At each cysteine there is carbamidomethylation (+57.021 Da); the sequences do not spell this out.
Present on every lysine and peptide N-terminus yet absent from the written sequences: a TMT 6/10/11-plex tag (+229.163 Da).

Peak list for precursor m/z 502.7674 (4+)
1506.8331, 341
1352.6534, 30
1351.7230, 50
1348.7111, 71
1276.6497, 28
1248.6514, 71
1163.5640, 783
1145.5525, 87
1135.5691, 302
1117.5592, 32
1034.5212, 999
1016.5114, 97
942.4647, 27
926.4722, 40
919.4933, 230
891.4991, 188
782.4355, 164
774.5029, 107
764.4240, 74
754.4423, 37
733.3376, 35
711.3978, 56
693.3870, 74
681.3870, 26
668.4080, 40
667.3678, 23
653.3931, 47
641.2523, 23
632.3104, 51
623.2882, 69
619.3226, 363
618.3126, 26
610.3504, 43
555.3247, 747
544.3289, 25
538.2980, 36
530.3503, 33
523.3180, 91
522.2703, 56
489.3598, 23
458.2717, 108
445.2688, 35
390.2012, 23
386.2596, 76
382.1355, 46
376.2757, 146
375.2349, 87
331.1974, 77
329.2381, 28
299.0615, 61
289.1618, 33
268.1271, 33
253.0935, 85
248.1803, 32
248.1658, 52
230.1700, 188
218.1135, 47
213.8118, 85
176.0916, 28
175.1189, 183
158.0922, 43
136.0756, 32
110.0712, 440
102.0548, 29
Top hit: VGHSTAHDEIIPM(ox)SIR
Reliability: 99%
Alternatives: -
Mods: oxidation on M13
Elemental formula: C83[13C]4H143N24[15N]O27S
Mass error: -0.3 ppm
Cleavages seen: 14 of 15
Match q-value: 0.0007
Source protein: Malectin (MLEC, Q14165)
Species: Homo sapiens
Residues the ladder does not order: S14-I15
Fragment matches:
| m/z | ion |
|---|---|
| 1034.5212 | b8+ |
| 1163.5640 | b9+ |
| 555.3247 | y5-CH4SO+ |
| 110.0712 | imm. H |
| 619.3226 | y5+ |
| 1135.5691 | a9+ |
| 919.4933 | b7+ |
| 230.1700 | cleaved tag |
| 891.4991 | a7+ |
| 175.1189 | y1+ |
| 782.4355 | b6+ |
| 458.2717 | y4-CH4SO+ |
| 1016.5114 | b8-H2O+ |
| 523.3180 | b3+ |
| 1145.5525 | b9-H2O+ |
| 375.2349 | y3+ |
| 253.0935 | internal HD |
| 386.2596 | b2+ |
| 693.3870 | b5-H2O+ |
| 764.4240 | b6-H2O+ |
| 1248.6514 | a10+ |
| 711.3978 | b5+ |
| 522.2703 | y4+ |
| 382.1355 | internal HDE |
| 610.3504 | b4+ |
| 158.0922 | y1-NH3+ |
| 668.4080 | y6-CH4SO+ |
| 754.4423 | a6+ |
| 102.0548 | imm. E |
| 1276.6497 | b10+ |
| 329.2381 | b1+ |

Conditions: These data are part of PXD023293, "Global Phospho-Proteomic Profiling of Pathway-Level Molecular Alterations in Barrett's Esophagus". The sample originates from Homo sapiens. Experimental condition: material: esophageal biopsy; multiplexed: Barrett's esophagus, paired adjacent normal and non-Barrett's control biopsies. The digestion used trypsin. Acquisition was done on Q Exactive HF-X. Multiply charged fragments may be listed at their singly charged m/z, since the data were charge-deconvoluted.